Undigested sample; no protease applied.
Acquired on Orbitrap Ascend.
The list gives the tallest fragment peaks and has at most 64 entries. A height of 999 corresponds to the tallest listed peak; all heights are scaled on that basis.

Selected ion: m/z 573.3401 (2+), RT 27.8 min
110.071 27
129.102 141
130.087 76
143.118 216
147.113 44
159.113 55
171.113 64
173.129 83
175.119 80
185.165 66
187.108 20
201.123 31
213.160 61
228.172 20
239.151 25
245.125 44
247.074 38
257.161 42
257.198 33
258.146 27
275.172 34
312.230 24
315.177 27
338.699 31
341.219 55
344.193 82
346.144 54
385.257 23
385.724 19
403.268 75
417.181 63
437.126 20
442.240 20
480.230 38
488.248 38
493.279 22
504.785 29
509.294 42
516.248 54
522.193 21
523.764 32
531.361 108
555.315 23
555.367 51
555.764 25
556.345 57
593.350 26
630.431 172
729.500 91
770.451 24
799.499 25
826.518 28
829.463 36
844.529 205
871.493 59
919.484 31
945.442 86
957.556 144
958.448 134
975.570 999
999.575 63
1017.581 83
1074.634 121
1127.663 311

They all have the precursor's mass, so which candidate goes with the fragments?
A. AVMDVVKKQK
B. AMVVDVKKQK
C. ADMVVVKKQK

Result: A, AVMDVVKKQK. Count the b and y ions that match: 13 for A, 10 for B and 11 for C.

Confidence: firm
Interpreted peaks: 129.102 y1-H2O, 130.087 y1-NH3, 143.118 a2, 147.113 y1, 171.113 b2, 228.172 int. VK, 247.074 int. MD, 257.161 y2-H2O, 257.198 int. KK, 258.146 y2-NH3, 275.172 y2, 346.144 int. VMD, 385.257 y3-H2O, 403.268 y3, 417.181 b4, 516.248 b5, 531.361 y4, 630.431 y5, 729.500 y6, 826.518 y7-H2O, 844.529 y7, 957.556 y8-H2O, 975.570 y8, 999.575 b9, 1074.634 y9